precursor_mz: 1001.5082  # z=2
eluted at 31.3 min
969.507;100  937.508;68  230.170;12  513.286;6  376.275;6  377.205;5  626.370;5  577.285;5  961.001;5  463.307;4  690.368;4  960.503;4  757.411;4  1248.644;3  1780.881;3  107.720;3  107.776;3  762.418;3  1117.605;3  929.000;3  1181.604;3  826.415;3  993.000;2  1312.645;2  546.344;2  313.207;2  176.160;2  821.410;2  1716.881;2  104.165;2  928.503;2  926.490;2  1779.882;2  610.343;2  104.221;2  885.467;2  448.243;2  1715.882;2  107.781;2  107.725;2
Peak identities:
376.275  y1 +K(tmt)
463.307  y2 +S
610.343  y3 +M(ox)
826.415  y5 +SE
1181.604  y9
1312.645  y10 +M
377.205  b1 +(tmt)-M(ox)
448.243  b2 +A
577.285  b3 +E
690.368  b4 +I
821.410  b5 +M
546.344  y3-CH4SO
762.418  y5-CH4SO
1117.605  y9-CH4SO
1248.644  y10-CH4SO
513.286  b3-CH4SO
626.370  b4-CH4SO
757.411  b5-CH4SO
885.467  b7-CH4SO
969.507  p-CH4SO 2+
993.000  p-NH3 2+
230.170  whole tag
Top hit: (tmt)-M(ox)AEIMGANISEM(ox)SK(tmt) [probable]
Mods: a TMT 6/10/11-plex tag on the N-terminus, oxidation on M1, oxidation on M12 and a TMT 6/10/11-plex tag on K14; Chemical formula: C77[13C]8H146N18[15N]2O28S3; Calculated monoisotopic mass: 2000.9987 Da; Matched intensity: 62%; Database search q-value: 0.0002; Protein match: Iron-containing alcohol dehydrogenase (DQK91_21595, A0A6P1Z9T4); Location: 307-320; Stretches of unproven order: G6-I9, S10-E11

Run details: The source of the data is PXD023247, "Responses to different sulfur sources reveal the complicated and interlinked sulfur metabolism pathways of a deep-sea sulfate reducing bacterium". The sample was prepared from Oceanidesulfovibrio marinus. Conditions of this sample: run type: fraction series; strain: CS1; material: cells. Protease for the digest: trypsin. Fragmentation was carried out by HCD, with Q Exactive Plus as the instrument.